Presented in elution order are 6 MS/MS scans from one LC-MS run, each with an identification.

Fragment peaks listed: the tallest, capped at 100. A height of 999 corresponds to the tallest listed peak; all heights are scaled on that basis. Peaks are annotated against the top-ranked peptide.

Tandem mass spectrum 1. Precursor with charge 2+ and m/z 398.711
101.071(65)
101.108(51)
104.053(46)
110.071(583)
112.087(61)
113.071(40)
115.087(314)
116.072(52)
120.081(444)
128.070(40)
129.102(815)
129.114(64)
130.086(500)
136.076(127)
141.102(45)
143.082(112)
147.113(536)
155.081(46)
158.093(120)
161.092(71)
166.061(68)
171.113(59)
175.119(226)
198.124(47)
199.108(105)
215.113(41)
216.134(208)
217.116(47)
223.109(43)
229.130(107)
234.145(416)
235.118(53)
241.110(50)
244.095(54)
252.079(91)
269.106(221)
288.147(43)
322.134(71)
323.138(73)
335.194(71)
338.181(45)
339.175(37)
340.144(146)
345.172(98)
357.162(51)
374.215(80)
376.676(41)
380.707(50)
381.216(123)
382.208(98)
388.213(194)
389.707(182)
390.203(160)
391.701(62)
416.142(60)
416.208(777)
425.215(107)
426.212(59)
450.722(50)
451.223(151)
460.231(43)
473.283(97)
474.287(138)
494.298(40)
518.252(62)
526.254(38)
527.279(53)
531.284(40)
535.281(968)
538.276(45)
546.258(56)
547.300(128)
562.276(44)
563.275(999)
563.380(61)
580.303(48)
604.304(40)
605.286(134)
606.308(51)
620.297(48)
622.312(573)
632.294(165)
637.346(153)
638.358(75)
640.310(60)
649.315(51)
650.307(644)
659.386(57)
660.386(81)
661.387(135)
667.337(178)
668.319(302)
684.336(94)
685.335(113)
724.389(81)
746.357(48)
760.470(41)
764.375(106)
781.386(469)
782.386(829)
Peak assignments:
* 147.113 = y(1)
* 234.145 = y(2)
* 381.216 = y(3)
* 640.310 = y(6)
* 288.147 = b(2)
* 345.172 = b(3)
* 416.208 = b(4)
* 563.275 = b(5)
* 650.307 = b(6)
* 129.102 = y(1)-H2O
* 130.086 = y(1)-NH3
* 216.134 = y(2)-H2O
* 217.116 = y(2)-NH3
* 632.294 = b(6)-H2O
* 129.114 = a(1)
* 388.213 = a(4)
* 535.281 = a(5)
* 622.312 = a(6)
* 389.707 = parent-H2O^2
* 101.108 = imm. K
* 104.053 = imm. M
* 112.087 = imm. R-NH3
* 120.081 = imm. F
Candidate sequences:
- RMGAFSK (0.99)
Chemical formula: C34H57N11O9S
Species: Akkermansia muciniphila
Measured neutral mass: 795.407 Da
Order taken from the database: none

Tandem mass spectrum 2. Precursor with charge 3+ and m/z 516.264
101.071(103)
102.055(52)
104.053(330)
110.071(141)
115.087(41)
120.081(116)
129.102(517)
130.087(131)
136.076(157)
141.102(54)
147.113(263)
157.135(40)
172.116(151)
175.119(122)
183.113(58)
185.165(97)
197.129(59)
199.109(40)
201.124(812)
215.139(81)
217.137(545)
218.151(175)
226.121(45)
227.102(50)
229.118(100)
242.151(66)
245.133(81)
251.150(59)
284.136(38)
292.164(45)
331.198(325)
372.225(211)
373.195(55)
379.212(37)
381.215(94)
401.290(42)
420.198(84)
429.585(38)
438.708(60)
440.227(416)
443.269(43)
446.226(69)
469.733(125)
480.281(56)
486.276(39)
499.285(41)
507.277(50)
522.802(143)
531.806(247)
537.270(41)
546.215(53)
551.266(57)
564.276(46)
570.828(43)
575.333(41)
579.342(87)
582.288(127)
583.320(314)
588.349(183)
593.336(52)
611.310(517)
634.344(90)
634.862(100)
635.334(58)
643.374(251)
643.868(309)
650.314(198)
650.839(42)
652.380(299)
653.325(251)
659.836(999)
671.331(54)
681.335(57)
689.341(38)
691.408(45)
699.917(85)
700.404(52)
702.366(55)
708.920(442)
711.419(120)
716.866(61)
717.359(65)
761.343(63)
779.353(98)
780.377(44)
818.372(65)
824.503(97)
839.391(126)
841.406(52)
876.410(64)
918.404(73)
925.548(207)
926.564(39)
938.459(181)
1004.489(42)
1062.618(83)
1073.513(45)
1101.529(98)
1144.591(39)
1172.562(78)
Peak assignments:
* 147.113 = y(1)
* 218.151 = y(2)
* 381.215 = y(3)
* 480.281 = y(4)
* 611.310 = y(10)^2
* 659.836 = y(11)^2
* 440.227 = y(11)^3
* 229.118 = b(2)
* 938.459 = b(8)
* 469.733 = b(8)^2
* 129.102 = y(1)-H2O
* 130.087 = y(1)-NH3
* 201.124 = a(2)
* 102.055 = imm. E
* 136.076 = imm. Y
Candidate sequences:
- DLPPRTEEEVYAK (0.99)
Chemical formula: C68H107N17O24
Species: Akkermansia muciniphila
Measured neutral mass: 1545.770 Da
Order taken from the database: D1-L2, P4-E8
Another precursor seems to contribute: MLQLHTIKPNPGAK [z=3] - b(2) 245.133, y(4) 372.225, b(4) 486.276, y(6) 583.320, y(7) 711.419, y(8) 824.503, y(9) 925.548, b(9) 1062.618

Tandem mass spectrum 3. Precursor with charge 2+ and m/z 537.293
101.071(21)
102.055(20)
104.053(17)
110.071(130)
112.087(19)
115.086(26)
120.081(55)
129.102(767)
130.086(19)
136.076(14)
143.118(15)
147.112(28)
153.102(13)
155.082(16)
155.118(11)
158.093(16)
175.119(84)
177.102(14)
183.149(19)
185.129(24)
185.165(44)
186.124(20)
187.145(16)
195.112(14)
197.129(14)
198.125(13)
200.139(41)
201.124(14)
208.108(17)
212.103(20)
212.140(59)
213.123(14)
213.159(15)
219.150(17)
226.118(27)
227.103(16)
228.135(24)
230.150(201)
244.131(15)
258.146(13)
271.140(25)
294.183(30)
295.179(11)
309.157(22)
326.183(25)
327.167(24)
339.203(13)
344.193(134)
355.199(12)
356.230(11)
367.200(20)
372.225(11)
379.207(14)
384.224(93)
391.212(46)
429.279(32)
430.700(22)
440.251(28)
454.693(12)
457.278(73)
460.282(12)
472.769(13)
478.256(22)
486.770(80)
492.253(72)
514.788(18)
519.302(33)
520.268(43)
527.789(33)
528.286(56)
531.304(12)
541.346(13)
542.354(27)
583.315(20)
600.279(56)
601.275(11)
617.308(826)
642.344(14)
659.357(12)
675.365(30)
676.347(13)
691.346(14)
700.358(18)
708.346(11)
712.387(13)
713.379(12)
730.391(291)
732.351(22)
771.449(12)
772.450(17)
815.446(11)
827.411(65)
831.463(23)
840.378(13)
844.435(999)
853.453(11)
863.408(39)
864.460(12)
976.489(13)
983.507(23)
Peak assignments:
* 175.119 = y(1)
* 391.212 = y(3)
* 617.308 = y(5)
* 309.157 = y(5)^2
* 730.391 = y(6)
* 844.435 = y(7)
* 486.770 = y(8)^2
* 230.150 = b(2)
* 344.193 = b(3)
* 457.278 = b(4)
* 158.093 = y(1)-NH3
* 600.279 = y(5)-NH3
* 712.387 = y(6)-H2O
* 827.411 = y(7)-NH3
* 478.256 = y(8)-NH3^2
* 212.140 = b(2)-H2O
* 213.123 = b(2)-NH3
* 326.183 = b(3)-H2O
* 327.167 = b(3)-NH3
* 440.251 = b(4)-NH3
* 528.286 = parent-H2O^2
* 200.139 = internal NL-CO
* 227.103 = internal PE
* 228.135 = internal NL
* 356.230 = internal KNL
* 102.055 = imm. E
* 112.087 = imm. R-NH3
Candidate sequences:
- TKNLPELCR (0.99)
Chemical formula: C45H80N14O14S
Species: Akkermansia muciniphila
Measured neutral mass: 1072.571 Da
Order taken from the database: P5-E6, L7-C8

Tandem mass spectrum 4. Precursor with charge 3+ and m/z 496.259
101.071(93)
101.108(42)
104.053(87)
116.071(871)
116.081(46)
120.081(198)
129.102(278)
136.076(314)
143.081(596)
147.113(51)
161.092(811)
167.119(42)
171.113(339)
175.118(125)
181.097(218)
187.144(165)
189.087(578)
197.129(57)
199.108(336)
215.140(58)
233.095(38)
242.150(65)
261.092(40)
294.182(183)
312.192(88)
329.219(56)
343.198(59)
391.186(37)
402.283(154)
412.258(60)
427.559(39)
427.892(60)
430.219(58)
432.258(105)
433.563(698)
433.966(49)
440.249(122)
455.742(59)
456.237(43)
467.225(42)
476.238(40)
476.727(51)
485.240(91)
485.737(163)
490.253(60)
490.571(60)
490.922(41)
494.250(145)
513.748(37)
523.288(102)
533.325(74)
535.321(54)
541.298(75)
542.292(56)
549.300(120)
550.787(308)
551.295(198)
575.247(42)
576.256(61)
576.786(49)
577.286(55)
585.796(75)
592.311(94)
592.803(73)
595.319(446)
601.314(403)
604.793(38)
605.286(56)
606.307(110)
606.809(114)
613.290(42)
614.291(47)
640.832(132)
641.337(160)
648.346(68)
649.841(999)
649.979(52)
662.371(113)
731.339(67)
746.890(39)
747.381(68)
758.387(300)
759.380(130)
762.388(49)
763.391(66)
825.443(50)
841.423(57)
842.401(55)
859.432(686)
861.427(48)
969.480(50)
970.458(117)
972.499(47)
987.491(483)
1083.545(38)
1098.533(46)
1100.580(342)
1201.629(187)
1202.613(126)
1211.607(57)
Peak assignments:
* 147.113 = y(1)
* 432.258 = y(3)
* 595.319 = y(4)
* 758.387 = y(5)
* 859.432 = y(6)
* 430.219 = y(6)^2
* 987.491 = y(7)
* 494.250 = y(7)^2
* 1100.580 = y(8)
* 550.787 = y(8)^2
* 1201.629 = y(9)
* 601.314 = y(9)^2
* 649.841 = y(10)^2
* 433.563 = y(10)^3
* 189.087 = b(2)
* 1211.607 = b(10)
* 606.307 = b(10)^2
* 129.102 = y(1)-H2O
* 841.423 = y(6)-H2O
* 842.401 = y(6)-NH3
* 969.480 = y(7)-H2O
* 970.458 = y(7)-NH3
* 485.240 = y(7)-H2O^2
* 485.737 = y(7)-NH3^2
* 1083.545 = y(8)-NH3
* 592.311 = y(9)-H2O^2
* 592.803 = y(9)-NH3^2
* 640.832 = y(10)-H2O^2
* 641.337 = y(10)-NH3^2
* 161.092 = a(2)
* 490.253 = parent-H2O^3
* 171.113 = internal TP-CO
* 181.097 = internal TP-H2O
* 187.144 = internal TL-CO
* 197.129 = internal TL-H2O
* 199.108 = internal TP
* 215.140 = internal TL
* 242.150 = internal LQ
* 294.182 = internal PTL-H2O
* 312.192 = internal PTL
* 343.198 = internal TLQ
* 440.249 = internal PTLQ
* 541.298 = internal PTLQT
* 101.071 = imm. Q
* 101.108 = imm. K
* 136.076 = imm. Y
* 606.809 = b(10)^2 isotope
Candidate sequences:
- STPTLQTYYREK (0.99)
Chemical formula: C66H103N17O22
Species: Akkermansia muciniphila
Measured neutral mass: 1485.755 Da
Order taken from the database: S1-T2
Another precursor seems to contribute: KMEADFNDMVKR [z=3] - y(1) 175.118, y(3) 402.283, y(4) 533.325, b(5) 575.247, y(5) 648.346

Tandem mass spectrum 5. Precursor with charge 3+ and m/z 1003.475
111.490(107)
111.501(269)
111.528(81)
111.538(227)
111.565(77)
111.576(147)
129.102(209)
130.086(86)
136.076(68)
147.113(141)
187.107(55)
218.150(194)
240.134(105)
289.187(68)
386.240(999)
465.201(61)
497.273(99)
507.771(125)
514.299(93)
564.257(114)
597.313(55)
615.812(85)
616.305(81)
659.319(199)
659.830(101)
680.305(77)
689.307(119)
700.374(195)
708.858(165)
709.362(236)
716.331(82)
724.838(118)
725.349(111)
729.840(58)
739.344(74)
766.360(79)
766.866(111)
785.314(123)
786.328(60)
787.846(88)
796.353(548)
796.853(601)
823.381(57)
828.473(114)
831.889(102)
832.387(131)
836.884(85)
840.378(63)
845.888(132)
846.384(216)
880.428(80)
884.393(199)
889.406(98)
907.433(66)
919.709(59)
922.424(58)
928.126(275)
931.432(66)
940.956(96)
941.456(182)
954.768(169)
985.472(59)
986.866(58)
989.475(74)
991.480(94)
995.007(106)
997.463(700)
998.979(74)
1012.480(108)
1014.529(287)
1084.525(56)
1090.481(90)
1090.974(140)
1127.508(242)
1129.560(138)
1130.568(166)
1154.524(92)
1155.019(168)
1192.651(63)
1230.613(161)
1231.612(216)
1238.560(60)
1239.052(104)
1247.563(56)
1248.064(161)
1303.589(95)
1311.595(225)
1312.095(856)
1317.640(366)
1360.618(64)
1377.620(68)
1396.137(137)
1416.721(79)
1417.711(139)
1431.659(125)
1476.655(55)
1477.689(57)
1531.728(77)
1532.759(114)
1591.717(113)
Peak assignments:
* 147.113 = y(1)
* 218.150 = y(2)
* 289.187 = y(3)
* 386.240 = y(4)
* 514.299 = y(5)
* 700.374 = y(6)
* 828.473 = y(7)
* 1014.529 = y(9)
* 507.771 = y(9)^2
* 1129.560 = y(10)
* 1230.613 = y(11)
* 615.812 = y(11)^2
* 1317.640 = y(12)
* 659.319 = y(12)^2
* 1416.721 = y(13)
* 708.858 = y(13)^2
* 796.853 = b(15)^2
* 1090.974 = b(21)^2
* 1155.019 = b(22)^2
* 1248.064 = b(23)^2
* 1312.095 = b(24)^2
* 1360.618 = b(25)^2
* 1396.137 = b(26)^2
* 1431.659 = b(27)^2
* 129.102 = y(1)-H2O
* 130.086 = y(1)-NH3
* 497.273 = y(5)-NH3
* 931.432 = b(18)-H2O^2
* 1239.052 = b(23)-H2O^2
* 1303.589 = b(24)-NH3^2
* 997.463 = parent-H2O^3
* 187.107 = internal SV
* 240.134 = internal PAA
* 136.076 = imm. Y
* 709.362 = y(13)^2 isotope
* 1130.568 = y(10) isotope
* 1231.612 = y(11) isotope
Candidate sequences:
- QDGSGNGRVKDYSVEVSTDGEKWQPAAK (0.90)
Chemical formula: C127H198N38O47
Species: Akkermansia muciniphila
Measured neutral mass: 3007.403 Da
Order taken from the database: Q1-E15, G20-E21

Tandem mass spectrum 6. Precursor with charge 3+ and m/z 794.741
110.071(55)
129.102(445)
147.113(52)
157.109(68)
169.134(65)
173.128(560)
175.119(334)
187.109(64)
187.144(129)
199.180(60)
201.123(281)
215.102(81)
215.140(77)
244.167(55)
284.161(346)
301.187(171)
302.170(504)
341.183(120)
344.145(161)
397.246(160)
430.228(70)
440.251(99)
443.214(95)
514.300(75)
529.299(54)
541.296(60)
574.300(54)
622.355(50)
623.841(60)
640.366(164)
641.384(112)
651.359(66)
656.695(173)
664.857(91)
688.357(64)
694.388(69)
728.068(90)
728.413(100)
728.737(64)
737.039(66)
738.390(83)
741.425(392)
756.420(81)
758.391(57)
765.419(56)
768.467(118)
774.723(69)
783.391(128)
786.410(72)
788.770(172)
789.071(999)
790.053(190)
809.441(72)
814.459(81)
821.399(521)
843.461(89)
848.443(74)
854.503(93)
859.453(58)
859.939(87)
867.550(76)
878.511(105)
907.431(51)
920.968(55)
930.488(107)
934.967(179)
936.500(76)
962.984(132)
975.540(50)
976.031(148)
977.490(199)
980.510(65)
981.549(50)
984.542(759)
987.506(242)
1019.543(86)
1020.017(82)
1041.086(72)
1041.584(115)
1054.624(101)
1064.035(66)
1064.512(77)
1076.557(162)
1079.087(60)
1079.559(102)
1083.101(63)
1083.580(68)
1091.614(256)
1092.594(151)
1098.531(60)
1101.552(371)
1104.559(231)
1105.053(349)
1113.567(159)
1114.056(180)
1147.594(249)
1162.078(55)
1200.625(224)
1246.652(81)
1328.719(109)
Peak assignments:
* 175.119 = y(1)
* 514.300 = y(4)
* 651.359 = y(5)
* 738.390 = y(6)
* 821.399 = y(13)^2
* 907.431 = y(15)^2
* 1064.035 = y(18)^2
* 1113.567 = y(19)^2
* 741.425 = b(7)
* 758.391 = b(13)^2
* 934.967 = b(16)^2
* 1104.559 = b(19)^2
* 157.109 = y(1)-H2O
* 1105.053 = y(19)-NH3^2
* 984.542 = b(9)-H2O
* 789.071 = parent-NH3^3
* 110.071 = imm. H
Candidate sequences:
- RVSLIGDFNGWNRESHPLER (0.90)
Chemical formula: C104H160N34O31
Species: Akkermansia muciniphila
Measured neutral mass: 2381.201 Da
Order taken from the database: S3-I5, G6-D7, F8-R13, P17-E19
Another precursor seems to contribute: SITLPDKVTVKVNGSSVQVEGPK [z=3] - y(1) 147.113, b(2) 201.123, y(2) 244.167, y(3) 301.187, b(3) 302.170, y(4) 430.228, y(5) 529.299, y(8) 843.461, b(8) 854.503, y(9) 930.488, b(10) 1054.624, y(11) 1101.552, y(12) 1200.625, y(13) 1328.719

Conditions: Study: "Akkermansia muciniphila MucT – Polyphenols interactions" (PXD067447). The biological material was derived from Akkermansia muciniphila ATCC BAA-835. Experimental condition: strain: MucT (ATCC BAA-835); material: cells; medium: basal medium; treatment: vehicle control; time: 12 h. Protein digestion was performed with trypsin. Instrument: Orbitrap Exploris 480, HCD.